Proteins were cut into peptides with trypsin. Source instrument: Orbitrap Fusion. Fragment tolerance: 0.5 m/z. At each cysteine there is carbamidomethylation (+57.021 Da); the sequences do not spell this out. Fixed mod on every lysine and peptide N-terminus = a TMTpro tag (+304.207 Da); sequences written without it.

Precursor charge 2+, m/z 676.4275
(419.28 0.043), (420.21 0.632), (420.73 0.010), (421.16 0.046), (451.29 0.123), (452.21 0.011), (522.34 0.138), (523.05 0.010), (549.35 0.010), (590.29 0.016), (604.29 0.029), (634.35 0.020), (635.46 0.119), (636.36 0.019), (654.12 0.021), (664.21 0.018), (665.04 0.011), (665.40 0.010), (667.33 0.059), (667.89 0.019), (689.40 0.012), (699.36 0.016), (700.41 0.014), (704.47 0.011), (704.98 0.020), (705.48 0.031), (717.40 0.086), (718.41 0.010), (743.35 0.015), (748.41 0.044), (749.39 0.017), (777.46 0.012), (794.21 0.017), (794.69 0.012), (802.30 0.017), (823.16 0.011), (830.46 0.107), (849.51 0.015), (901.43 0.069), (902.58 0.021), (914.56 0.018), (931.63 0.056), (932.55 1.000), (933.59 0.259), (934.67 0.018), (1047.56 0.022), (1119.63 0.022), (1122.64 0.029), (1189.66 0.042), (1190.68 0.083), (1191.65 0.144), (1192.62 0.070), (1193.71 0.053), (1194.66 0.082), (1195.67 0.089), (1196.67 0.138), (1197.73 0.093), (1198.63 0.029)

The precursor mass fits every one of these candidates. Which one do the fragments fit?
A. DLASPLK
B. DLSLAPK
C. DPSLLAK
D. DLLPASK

Answer: C

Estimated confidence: confident
Assigned peaks: 420.21: b(1) | 451.29: y(1) | 452.21: y(1) iso1 | 522.34: y(2) | 604.29: b(3) | 635.46: y(3) | 636.36: y(3) iso1 | 667.33: parent-H2O 2+ | 717.40: b(4) | 718.41: b(4) iso1 | 748.41: y(4) | 749.39: y(4) iso1 | 830.46: b(5) | 901.43: b(6) | 902.58: b(6) iso1 | 932.55: y(6) | 933.59: y(6) iso1